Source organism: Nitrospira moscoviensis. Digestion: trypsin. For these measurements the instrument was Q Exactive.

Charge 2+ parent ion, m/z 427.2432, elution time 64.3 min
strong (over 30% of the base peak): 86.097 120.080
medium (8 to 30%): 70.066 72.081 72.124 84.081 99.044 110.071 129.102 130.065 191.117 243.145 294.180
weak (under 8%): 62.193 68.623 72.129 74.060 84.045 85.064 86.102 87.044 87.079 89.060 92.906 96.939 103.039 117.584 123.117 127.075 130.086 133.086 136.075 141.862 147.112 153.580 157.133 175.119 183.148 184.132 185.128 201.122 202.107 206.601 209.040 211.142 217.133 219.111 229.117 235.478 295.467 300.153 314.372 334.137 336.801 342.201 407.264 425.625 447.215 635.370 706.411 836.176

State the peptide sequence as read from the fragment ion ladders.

The precursor sits at m/z 427.2432 with charge 2+, so the neutral mass is 852.472 Da.

The y ladder begins at 19.018 (water plus a proton) and is read from the C-terminus:
y1 147.112: +128.094 = K
y2 294.180: +147.068 = F
y3 407.264: +113.084 = L/I
y5 635.370: +228.106 = a gap, perhaps D + L/I, or E + V, or M + P
y6 706.411: +71.041 = A
Going from the last y ion to the whole peptide (MH+): 147.07 = F

Series: b; read from: N-terminus; start: a proton (1.007):
b2 219.111: +218.104 = a gap, perhaps A + F
b3 334.137: +115.026 = D
b4 447.215: +113.078 = L/I
MH+ less water exceeds the last b ion by 388.25, corresponding to a gap, not read here

Matched peptide: FADLLFK. Calculated mass: 852.475 Da. The ladders do not distinguish L from I.

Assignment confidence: 99%
Peak assignments:
m/z 120.080: immonium F
m/z 86.097: immonium L/I
m/z 191.117: a2
m/z 294.180: y2
m/z 84.081: immonium K-NH3
m/z 129.102: y1-H2O
m/z 300.153: internal ADL
m/z 147.112: y1
m/z 130.086: y1-NH3
m/z 219.111: b2
m/z 229.117: internal DL
m/z 635.370: y5
m/z 342.201: internal DLL
m/z 706.411: y6
m/z 334.137: b3
m/z 447.215: b4
m/z 407.264: y3
m/z 201.122: internal DL-CO